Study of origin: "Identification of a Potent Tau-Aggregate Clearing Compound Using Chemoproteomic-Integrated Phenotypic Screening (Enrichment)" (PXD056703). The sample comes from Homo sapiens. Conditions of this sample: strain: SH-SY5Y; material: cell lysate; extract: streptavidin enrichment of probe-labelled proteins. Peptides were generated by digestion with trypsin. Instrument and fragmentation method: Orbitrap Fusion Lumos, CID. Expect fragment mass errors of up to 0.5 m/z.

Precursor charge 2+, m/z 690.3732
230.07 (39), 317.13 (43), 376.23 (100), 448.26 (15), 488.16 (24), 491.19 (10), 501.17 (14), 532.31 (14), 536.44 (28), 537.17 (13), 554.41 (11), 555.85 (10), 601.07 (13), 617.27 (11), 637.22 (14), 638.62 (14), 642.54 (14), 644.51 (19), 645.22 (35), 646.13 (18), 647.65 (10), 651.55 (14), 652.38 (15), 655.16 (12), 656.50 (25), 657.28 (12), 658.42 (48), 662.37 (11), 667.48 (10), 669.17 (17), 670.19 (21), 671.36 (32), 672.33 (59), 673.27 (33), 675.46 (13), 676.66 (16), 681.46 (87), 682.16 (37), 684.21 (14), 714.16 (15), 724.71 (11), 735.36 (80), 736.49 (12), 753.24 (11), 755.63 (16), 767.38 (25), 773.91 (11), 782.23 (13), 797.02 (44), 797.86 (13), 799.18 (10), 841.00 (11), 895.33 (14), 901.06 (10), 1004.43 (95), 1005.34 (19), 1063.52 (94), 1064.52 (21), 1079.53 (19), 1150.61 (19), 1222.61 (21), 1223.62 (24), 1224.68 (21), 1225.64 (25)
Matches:
1. [+229.1629]-SPAC[+57.0215]PFDK[+229.1629]: 99%
Molecular formula: C56[13C]8H100N12[15N]2O17S
Calculated mass: 1378.7321 Da
Error: -0.2 ppm
Intensity explained: 44%
Cleavages seen: 5 of 7
Species: Homo sapiens
Measured neutral mass: 1378.732 Da
Order not shown by the fragments: P2-A3, P5-F6
Ions assigned:
* 317.13 = b1
* 376.23 = y1
* 448.26 = y5 2+
* 491.19 = y2
* 532.31 = y7 2+
* 617.27 = a4
* 645.22 = b4
* 646.13 = b4 13C
* 681.46 = precursor-H2O 2+
* 682.16 = precursor-NH3 2+
* 735.36 = y4
* 736.49 = y4 13C
* 895.33 = y5
* 1004.43 = b7
* 1005.34 = b7 13C
* 1063.52 = y7
* 1064.52 = y7 13C